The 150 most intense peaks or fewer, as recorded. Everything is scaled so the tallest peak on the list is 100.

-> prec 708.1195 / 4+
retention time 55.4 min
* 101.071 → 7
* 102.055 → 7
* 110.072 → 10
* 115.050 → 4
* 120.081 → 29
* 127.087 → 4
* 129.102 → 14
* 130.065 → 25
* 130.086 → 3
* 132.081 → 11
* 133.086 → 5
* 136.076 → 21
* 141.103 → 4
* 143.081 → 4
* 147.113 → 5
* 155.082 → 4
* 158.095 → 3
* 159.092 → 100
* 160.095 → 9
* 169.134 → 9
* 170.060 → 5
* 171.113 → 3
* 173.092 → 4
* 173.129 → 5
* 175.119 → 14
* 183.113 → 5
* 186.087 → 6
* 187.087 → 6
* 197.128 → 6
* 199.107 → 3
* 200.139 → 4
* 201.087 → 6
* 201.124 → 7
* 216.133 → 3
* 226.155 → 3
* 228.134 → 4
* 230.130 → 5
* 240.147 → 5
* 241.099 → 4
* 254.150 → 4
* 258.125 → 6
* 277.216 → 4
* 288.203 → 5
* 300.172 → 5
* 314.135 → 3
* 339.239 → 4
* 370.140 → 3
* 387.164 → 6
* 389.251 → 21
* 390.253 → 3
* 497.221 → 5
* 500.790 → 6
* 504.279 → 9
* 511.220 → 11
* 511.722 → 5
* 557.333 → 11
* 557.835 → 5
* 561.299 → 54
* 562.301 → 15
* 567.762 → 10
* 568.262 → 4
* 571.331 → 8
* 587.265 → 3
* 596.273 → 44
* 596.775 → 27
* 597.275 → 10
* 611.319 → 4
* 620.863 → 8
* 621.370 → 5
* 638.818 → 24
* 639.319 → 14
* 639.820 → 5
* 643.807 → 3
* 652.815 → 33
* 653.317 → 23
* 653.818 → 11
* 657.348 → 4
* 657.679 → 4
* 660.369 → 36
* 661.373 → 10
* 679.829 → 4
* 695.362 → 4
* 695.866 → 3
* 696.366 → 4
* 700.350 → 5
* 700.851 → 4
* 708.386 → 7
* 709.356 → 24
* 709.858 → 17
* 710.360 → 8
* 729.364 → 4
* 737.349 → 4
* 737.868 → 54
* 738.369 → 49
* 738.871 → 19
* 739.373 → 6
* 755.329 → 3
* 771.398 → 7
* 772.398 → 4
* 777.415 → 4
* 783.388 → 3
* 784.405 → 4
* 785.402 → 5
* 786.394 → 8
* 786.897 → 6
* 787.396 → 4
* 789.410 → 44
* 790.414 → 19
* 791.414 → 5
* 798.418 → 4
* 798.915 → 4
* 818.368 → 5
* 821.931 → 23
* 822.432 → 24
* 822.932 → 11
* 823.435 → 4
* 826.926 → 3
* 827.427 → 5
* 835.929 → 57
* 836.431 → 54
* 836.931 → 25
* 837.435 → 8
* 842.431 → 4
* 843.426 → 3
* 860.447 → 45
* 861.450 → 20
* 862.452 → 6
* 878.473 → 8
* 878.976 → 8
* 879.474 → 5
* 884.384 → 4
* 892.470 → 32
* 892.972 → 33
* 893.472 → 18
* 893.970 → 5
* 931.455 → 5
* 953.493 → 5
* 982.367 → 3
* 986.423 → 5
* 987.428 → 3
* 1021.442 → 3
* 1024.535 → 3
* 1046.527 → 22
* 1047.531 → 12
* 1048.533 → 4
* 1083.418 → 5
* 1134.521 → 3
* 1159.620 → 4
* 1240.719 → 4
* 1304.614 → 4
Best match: E(cam)RGPEEEHLGILGPVIWAEVGDTIR [less likely, 20%]; alternatively ERGPE(cam)EEHLGILGPVIWAEVGDTIR [less likely, 20%]; alternatively ERGPEE(cam)EHLGILGPVIWAEVGDTIR [less likely, 20%]; alternatively other [about even, 40%]
Fragment ions under the best match:
  102.06 imm. E
  110.07 imm. H
  127.09 int GP-CO
  155.08 int GP
  158.10 y(1)-NH3
  159.09 imm. W
  160.10 imm. W M+1
  169.13 int PV-CO
  171.11 int LG
  173.09 int AE-CO
  175.12 y(1)
  197.13 int PV
  201.09 int AE
  230.13 int WA-CO
  254.15 int GPV
  258.13 int WA
  288.20 y(2)
  300.17 int IW
  387.16 int WAE
  389.25 y(3)
  390.25 y(3) M+1
  504.28 y(4)
  511.22 b(8) 2+
  511.72 b(8) 2+ M+1
  561.30 y(5)
  562.30 y(5) M+1
  567.76 b(9) 2+
  568.26 b(9) 2+ M+1
  587.27 b(10)-H2O 2+
  596.27 b(10) 2+
  596.78 b(10) 2+ M+1
  597.28 b(10) 2+ M+2
  643.81 b(11)-H2O 2+
  652.82 b(11) 2+
  653.32 b(11) 2+ M+1
  653.82 b(11) 2+ M+2
  657.35 b(17) 3+
  657.68 b(17) 3+ M+1
  660.37 y(6)
  661.37 y(6) M+1
  700.35 b(12)-H2O 2+
  700.85 b(12)-H2O 2+ M+1
  737.87 b(13) 2+
  738.37 b(13) 2+ M+1
  738.87 b(13) 2+ M+2
  739.37 b(13) 2+ M+3
  755.33 b(6)
  771.40 y(7)-H2O
  772.40 y(7)-H2O M+1
  786.39 b(14) 2+
  786.90 b(14) 2+ M+1
  787.40 b(14) 2+ M+2
  789.41 y(7)
  790.41 y(7) M+1
  791.41 y(7) M+2
  826.93 b(15)-H2O 2+
  827.43 b(15)-H2O 2+ M+1
  835.93 b(15) 2+
  836.43 b(15) 2+ M+1
  836.93 b(15) 2+ M+2
  837.44 b(15) 2+ M+3
  842.43 y(8)-H2O
  860.45 y(8)
  861.45 y(8) M+1
  862.45 y(8) M+2
  892.47 b(16) 2+
  892.97 b(16) 2+ M+1
  893.47 b(16) 2+ M+2
  893.97 b(16) 2+ M+3
  1021.44 b(8)
  1046.53 y(9)
  1047.53 y(9) M+1
  1048.53 y(9) M+2
  1134.52 b(9)
  1159.62 y(10)
  1304.61 b(11)

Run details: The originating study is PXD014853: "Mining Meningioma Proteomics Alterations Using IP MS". Organism: Homo sapiens. Recorded for this sample: material: brain tumor tissue lysate; treatment: immunoprecipitation with anti-ANXA2 antibody; extract: ANXA2 immunoprecipitate, SDS-PAGE separated. Protein digestion was performed with trypsin. MS/MS on Q Exactive, fragmentation by HCD.